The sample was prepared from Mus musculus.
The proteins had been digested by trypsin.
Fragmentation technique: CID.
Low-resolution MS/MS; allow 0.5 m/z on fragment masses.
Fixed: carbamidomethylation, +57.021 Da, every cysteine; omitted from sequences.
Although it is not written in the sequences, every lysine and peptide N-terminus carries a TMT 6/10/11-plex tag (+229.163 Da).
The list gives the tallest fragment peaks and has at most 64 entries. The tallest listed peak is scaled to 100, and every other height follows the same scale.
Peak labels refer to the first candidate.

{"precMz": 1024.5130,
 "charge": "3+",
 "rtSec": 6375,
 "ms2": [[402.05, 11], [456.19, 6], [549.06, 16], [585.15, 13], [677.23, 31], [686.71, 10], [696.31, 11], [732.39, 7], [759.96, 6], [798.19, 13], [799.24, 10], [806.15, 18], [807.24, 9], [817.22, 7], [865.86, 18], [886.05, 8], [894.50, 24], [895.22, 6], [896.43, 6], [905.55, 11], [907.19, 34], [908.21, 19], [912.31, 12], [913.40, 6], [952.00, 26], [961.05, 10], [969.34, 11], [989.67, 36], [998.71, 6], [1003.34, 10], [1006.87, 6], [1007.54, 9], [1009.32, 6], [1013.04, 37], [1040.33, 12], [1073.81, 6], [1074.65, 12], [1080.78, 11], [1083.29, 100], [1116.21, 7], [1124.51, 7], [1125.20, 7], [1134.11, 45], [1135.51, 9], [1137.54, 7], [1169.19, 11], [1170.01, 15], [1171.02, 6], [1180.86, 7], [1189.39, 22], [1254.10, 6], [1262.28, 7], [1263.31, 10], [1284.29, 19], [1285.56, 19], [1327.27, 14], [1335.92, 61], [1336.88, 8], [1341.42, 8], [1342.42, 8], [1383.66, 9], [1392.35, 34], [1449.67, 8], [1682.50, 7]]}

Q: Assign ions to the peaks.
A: 402.05 y3 +LNR, 549.06 y4 +F, 677.23 y5 +Q, 806.15 y6 +E, 907.19 y7 +T, 759.96 y12^2, 817.22 y13^2 +D, 865.86 y14^2 +P, 894.50 y15^2 +G, 952.00 y16^2 +D, 1080.78 y18^2 +QE, 1137.54 y19^2 +N, 456.19 b2 +LL, 585.15 b3 +E, 798.19 b6 +GGV, 912.31 b7 +N, 1040.33 b8 +Q, 1284.29 b10 +ED, 1341.42 b11 +G, 905.55 b15^2, 969.34 b16^2 +Q, 1083.29 b18^2 +NL, 1335.92 b22^2, 1392.35 b23^2 +L, 1003.34 y8-NH3, 895.22 b7-NH3, 1073.81 b18-H2O^2, 1124.51 b19-H2O^2, 1189.39 b20-H2O^2 or b20-NH3^2, 807.24 y6 M+1, 908.21 y7 M+1, 913.40 b7 M+1, 1342.42 b11 M+1

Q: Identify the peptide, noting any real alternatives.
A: LLEGGVNQEDGPDQQQNLTEQFLNR (0.99)

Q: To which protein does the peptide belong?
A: WD repeat-containing protein 47 (Wdr47, Q8CGF6), residues 455 to 479.

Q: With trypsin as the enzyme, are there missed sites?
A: None.